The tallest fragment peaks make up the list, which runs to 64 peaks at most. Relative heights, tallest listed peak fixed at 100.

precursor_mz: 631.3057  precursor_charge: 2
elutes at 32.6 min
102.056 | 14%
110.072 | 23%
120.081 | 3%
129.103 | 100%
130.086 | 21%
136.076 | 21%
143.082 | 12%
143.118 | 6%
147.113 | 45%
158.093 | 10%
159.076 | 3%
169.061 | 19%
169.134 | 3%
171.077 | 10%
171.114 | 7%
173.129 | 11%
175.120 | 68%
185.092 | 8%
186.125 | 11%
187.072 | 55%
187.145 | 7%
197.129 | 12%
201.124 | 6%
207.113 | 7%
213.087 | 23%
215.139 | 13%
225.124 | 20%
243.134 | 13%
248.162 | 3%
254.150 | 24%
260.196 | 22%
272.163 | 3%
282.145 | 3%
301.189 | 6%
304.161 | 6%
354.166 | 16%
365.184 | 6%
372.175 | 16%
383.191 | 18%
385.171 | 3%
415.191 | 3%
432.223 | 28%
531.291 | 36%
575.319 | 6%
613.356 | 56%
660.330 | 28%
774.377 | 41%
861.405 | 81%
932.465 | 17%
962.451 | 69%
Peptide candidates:
#1 EGLTSNEVQER | 0.99
Theoretical neutral mass: 1260.5946 Da
Mass error: +1.8 ppm
Explained intensity: 51%
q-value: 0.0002
Order not shown by the fragments: E1-G2
Matched peaks:
mz,ion
102.06,a1
143.12,GL-CO internal
158.09,y1-NH3
159.08,a2
169.06,b2-H2O
171.11,GL internal
175.12,y1
187.07,b2
187.15,LT-CO internal
197.13,LT-H2O internal
215.14,LT internal
272.16,a3
282.15,b3-H2O
304.16,y2
383.19,b4-H2O
415.19,y3-NH3
432.22,y3
531.29,y4
660.33,y5
774.38,y6
861.41,y7
962.45,y8

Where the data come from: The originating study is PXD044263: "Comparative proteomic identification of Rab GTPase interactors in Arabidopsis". Sample from Arabidopsis thaliana. The sample: strain: Col-0; material: roots; treatment: naphthyl acetic acid; dose: 5 µM; time: 3 days after treatment (17 days growth); medium: 0.3x Murashige and Skoog, 1% sucrose, liquid; extract: anti-GFP co-immunoprecipitation of crosslinked microsomes. Peptides were generated by digestion with trypsin. The mass spectrometer used for acquisition was Q Exactive.